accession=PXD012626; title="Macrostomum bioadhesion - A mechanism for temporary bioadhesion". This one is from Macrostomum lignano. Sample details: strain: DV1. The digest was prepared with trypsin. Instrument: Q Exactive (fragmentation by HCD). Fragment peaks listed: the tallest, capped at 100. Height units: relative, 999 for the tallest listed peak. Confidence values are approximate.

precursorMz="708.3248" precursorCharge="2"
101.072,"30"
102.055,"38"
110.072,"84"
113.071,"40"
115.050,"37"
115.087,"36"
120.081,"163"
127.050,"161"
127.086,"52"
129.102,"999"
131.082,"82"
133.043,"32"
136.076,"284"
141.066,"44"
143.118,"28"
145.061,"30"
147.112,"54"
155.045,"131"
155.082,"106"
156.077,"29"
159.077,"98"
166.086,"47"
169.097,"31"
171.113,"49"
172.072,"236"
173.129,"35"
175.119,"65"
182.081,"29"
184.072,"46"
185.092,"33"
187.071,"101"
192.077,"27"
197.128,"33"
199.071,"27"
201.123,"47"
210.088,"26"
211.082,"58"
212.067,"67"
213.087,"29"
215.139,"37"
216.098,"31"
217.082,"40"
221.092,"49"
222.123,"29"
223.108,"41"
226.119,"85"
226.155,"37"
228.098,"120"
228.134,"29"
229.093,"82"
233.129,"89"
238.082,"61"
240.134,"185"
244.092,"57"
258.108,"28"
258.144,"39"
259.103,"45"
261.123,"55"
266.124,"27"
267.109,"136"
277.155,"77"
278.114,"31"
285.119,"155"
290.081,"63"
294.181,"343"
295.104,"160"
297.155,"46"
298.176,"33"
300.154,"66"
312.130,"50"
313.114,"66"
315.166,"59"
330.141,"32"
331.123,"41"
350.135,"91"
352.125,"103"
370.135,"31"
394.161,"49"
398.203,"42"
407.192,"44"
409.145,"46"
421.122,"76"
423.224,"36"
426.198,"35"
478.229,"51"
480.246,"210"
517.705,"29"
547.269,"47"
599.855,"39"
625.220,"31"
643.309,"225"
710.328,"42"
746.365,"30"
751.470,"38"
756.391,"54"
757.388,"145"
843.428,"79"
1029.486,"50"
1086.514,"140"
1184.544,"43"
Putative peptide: GNGTGGESIYGEKF 0.99
Monoisotopic mass: 1414.6365 Da
Explained intensity: 37%
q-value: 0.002
Residues whose order the peaks leave open: G1-N2, G6-E7
Fragment assignments:
102.055 Imm-E
120.081 Imm-F
136.076 Imm-Y
155.045 b_2-17
166.086 y_1
172.072 b_2
211.082 b_3-18
212.067 b_3-17
216.098 internal GTG
229.093 b_3
244.092 internal GGE
277.155 y_2-17
294.181 y_2
297.155 internal GEK-18
312.130 b_4-18
313.114 b_4-17
315.166 internal GEK
330.141 b_4
331.123 internal GGES
350.135 internal YGE
370.135 b_5-17
423.224 y_3
478.229 y_8-17^2
480.246 y_4
643.309 y_5
756.391 y_6
843.428 y_7
1029.486 y_9
1086.514 y_10